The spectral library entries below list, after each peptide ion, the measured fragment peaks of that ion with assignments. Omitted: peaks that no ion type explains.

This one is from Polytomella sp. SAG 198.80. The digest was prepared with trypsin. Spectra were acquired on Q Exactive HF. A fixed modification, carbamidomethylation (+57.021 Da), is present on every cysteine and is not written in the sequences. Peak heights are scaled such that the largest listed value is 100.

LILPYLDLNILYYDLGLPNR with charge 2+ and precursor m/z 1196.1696
199.181 3 a2
227.176 5 b2
233.129 3 PY-CO internal
261.125 5 PY internal
340.258 1 b3
343.164 2 DLN internal
369.188 2 y3-NH3
374.209 5 LPY internal
386.216 6 y3
489.236 12 PYLD internal
499.301 2 y4
556.323 4 y5
602.319 7 PYLDL internal
669.405 30 y6
716.361 6 PYLDLN internal
784.431 12 y7
947.485 22 y8
1110.555 49 y9
1223.645 100 y10
1336.710 19 y11
1450.762 66 y12
1563.854 47 y13
1678.874 77 y14
1791.944 69 y15
2052.093 73 y17
Chance of being right: 99%

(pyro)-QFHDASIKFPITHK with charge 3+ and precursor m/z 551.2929
110.072 12 immonium H
120.081 14 immonium F
129.103 24 y1-H2O
147.113 7 y1
239.114 8 TH internal
253.093 6 HD internal
266.162 8 y2-H2O
284.171 14 y2
368.173 8 a3
385.220 18 y3
396.169 18 b3
449.253 5 PITH internal
498.307 6 y4
511.193 70 b4
520.259 9 b9-H2O++
554.239 6 a5
577.346 10 y5-H2O
582.231 49 b5
595.357 65 y5
651.251 100 b6-H2O
669.261 52 b6
724.406 17 y6-H2O
742.424 25 y6
764.339 31 b7-H2O
Chance of being right: 99%

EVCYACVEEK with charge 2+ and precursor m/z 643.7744
129.103 9 y1-H2O
133.043 11 immonium C(cam)
136.076 5 immonium Y
147.113 5 y1
201.124 19 a2
229.118 4 b2
258.145 7 y2-H2O
260.106 3 VC internal
276.156 8 y2
296.107 13 CY-CO internal
324.102 4 CY internal
371.138 25 b3-H2O
387.188 17 y3-H2O
389.148 7 b3
395.139 17 CYA internal
405.200 12 y3
460.187 4 ACVE internal
494.205 3 VCYA internal
504.266 11 y4
518.195 4 CVEE internal
534.201 4 b4-H2O
555.167 4 CYAC internal
664.298 46 y5
735.336 100 y6
783.281 4 b6
898.393 68 y7
1058.425 46 y8
Chance of being right: 99%

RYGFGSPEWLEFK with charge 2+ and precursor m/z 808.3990
120.080 5 immonium F
129.102 5 y1-H2O
136.075 3 immonium Y
147.112 4 y1
159.091 5 immonium W
294.180 10 y2
405.212 7 y3-H2O
423.220 3 y3
536.305 4 y4
640.306 9 y11-NH3++
668.313 14 b6
866.410 16 a8
894.406 97 b8
1080.477 76 b9
1165.572 41 a10
1193.569 31 b10
1294.614 63 a11
1322.611 100 b11
Chance of being right: 99%